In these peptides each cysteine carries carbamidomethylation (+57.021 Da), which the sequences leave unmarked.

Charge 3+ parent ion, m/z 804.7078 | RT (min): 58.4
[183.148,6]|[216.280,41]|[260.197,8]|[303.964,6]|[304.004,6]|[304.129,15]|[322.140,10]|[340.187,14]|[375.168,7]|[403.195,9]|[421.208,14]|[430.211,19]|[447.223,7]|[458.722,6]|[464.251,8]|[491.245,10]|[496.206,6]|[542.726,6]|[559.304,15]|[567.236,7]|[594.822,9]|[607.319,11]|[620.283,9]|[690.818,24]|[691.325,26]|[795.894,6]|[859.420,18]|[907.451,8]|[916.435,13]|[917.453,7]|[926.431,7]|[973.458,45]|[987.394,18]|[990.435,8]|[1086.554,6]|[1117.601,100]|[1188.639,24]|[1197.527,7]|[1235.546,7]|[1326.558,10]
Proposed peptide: ETGPEAADSEPLELGGPAAESEQK, very likely, 90%
Chemical formula: C100H158N26O43 | Monoisotopic mass: 2411.0976 Da | Precursor error: +1.6 ppm | Bond coverage: 9 of 23 | Organism: Bos taurus | Precursor neutral mass: 2411.102 Da | Order not fixed by the main ion series: E1-E10, P11-L12, P17-A18, S21-K24
Matched peaks:
973.458  y10
691.325  y6
430.211  y8++
859.420  y8
987.394  b10
340.187  internal EPL
421.208  y8-H2O++
916.435  y9
1326.558  b13
491.245  y4
620.283  y5
567.236  b6-H2O
1197.527  b12
496.206  b5-H2O
458.722  y9++
1086.554  y11
Probable second peptide in the scan: ASYVAPLTAQPATYR (2+, m/z 804.92): b3 322.140, y5 607.319, y10 1117.601, y11 1188.639

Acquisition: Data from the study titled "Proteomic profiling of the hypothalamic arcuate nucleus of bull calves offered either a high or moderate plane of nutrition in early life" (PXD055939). The biological material was derived from Bos taurus. Conditions of this sample: material: hypothalamic arcuate nucleus. Enzyme used for proteolysis: trypsin. The measurements used Q Exactive HF as the mass spectrometer and HCD for fragmentation.